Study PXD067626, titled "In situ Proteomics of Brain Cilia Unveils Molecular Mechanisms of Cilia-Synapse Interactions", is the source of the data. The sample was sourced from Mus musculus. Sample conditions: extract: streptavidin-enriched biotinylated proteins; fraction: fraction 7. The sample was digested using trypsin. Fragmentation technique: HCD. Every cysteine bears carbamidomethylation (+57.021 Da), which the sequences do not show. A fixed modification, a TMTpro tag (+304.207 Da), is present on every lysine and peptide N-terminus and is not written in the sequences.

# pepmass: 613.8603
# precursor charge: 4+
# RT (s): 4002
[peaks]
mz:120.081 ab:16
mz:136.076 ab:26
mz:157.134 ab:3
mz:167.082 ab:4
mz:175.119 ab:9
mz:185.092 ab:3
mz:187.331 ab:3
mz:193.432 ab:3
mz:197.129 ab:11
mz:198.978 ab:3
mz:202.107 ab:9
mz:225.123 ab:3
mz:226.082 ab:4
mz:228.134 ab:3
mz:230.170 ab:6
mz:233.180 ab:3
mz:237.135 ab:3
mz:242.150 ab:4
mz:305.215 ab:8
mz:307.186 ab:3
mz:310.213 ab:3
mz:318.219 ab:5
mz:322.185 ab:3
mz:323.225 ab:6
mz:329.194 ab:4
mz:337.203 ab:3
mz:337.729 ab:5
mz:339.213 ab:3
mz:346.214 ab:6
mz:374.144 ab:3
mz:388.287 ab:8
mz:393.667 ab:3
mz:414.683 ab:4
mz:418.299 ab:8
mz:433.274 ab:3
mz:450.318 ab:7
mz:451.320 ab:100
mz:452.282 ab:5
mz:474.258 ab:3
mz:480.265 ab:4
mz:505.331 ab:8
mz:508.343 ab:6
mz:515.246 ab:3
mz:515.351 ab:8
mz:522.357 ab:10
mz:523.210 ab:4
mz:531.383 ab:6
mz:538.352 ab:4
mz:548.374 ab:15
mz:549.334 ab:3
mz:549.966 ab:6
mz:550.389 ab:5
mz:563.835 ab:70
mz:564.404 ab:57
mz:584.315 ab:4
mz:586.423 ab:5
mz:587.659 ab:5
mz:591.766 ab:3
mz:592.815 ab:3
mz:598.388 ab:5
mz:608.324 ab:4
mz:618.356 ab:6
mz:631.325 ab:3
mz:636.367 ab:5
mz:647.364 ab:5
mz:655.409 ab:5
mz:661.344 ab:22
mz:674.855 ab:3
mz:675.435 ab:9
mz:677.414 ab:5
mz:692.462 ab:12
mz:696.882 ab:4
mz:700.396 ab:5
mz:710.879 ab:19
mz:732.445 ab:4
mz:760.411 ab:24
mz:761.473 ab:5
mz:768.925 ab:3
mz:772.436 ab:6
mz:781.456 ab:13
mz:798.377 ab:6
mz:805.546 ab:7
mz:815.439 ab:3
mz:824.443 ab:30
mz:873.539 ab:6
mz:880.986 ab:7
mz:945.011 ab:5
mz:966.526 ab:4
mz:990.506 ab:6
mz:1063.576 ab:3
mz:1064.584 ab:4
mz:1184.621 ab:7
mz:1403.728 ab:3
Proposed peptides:
#1 IITENGDHHVVQLQLK [99%]
Modified residues: only the fixed ones; Elemental formula: C97[13C]14H184N26[15N]4O31; Theoretical neutral mass: 2451.4095 Da; Error: +1.1 ppm; Bond coverage: 11 of 15; Residues the ladder does not order: T3-E4, N5-H8
Fragment ions:
y1 +K: 451.320
y2 +L: 564.404
y3 +Q: 692.462
y4 +L: 805.546
b1 +I: 418.299
b2 +I: 531.383
b4 +TE: 761.473
b8: 1184.621
b8²⁺: 592.815
b9²⁺ +H: 661.344
b10²⁺ +V: 710.879
b10³⁺: 474.258
b11²⁺ +V: 760.411
b12²⁺ +Q: 824.443
b12³⁺: 549.966
b13²⁺ +L: 880.986
b13³⁺: 587.659
b14²⁺ +Q: 945.011
y3-NH3: 675.435
b10-NH3: 1403.728
b12-H2O²⁺: 815.439
internal VQ: 228.134
internal HV: 237.135
internal QL: 242.150
tag ion: 305.215